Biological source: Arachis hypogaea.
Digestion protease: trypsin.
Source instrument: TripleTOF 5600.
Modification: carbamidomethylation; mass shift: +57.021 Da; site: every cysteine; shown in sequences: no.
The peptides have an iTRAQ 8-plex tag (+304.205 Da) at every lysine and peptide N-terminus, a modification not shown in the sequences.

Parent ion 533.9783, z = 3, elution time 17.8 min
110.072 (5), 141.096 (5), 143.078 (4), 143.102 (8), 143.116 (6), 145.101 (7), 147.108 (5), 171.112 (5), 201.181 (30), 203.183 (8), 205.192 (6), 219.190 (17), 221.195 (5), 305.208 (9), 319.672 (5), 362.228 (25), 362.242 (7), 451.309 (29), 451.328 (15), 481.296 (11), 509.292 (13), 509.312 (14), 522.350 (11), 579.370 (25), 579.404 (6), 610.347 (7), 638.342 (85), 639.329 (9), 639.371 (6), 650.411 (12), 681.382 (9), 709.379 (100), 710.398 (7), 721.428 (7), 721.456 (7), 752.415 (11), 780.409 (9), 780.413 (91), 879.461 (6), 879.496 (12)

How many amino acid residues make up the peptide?
Length: 11 residues.

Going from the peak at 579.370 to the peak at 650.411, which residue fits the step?
The spacing of 71.041 matches alanine (A), whose residue mass is 71.037.

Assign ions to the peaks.
709.379 b4+, 780.413 b5+, 638.342 b3+, 451.309 y1+, 362.228 b1+, 579.370 y3+, 509.312 b2+, 650.411 y4+, 879.496 b6+, 522.350 y2+, 481.296 a2+, 305.208 cleaved tag, 681.382 a4+, 721.456 y5+, 610.347 a3+, 143.116 internal-AV-CO, 171.112 internal-AV

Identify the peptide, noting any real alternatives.
GFEAAVAAGAK 0.99